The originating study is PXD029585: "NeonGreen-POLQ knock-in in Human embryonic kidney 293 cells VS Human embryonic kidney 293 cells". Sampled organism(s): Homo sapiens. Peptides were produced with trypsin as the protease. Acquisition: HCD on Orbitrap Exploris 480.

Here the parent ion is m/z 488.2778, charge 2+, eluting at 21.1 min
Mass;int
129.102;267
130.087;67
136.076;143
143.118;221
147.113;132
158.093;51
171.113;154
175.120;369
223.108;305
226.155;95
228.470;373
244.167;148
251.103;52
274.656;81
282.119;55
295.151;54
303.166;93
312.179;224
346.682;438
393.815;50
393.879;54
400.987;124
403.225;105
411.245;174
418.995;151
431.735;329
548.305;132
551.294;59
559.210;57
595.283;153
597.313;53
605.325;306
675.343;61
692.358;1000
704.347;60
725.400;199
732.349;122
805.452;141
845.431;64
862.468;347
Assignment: LGISGHVHR
Estimated probability: 99%
Formula: C42H70N16O11; Matched intensity: 59%; Bonds covered: 8 of 8; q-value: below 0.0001; Source protein: Solute carrier family 25 member 16 (SLC25A16, P16260); Observed mass: 974.541 Da; Order not fixed by the main ion series: none
Fragment ions: a2 (143.12), y1-17 (158.09), b2 (171.11), y1 (175.12), y4(2+) (274.66), int. SGH (282.12), y2-17 (295.15), y5(2+) (303.17), y2 (312.18), y6(2+) (346.68), y7(2+) (403.23), y3 (411.25), y8(2+) (431.74), y4 (548.31), y5 (605.33), y6 (692.36), y8-17 (845.43), y8 (862.47)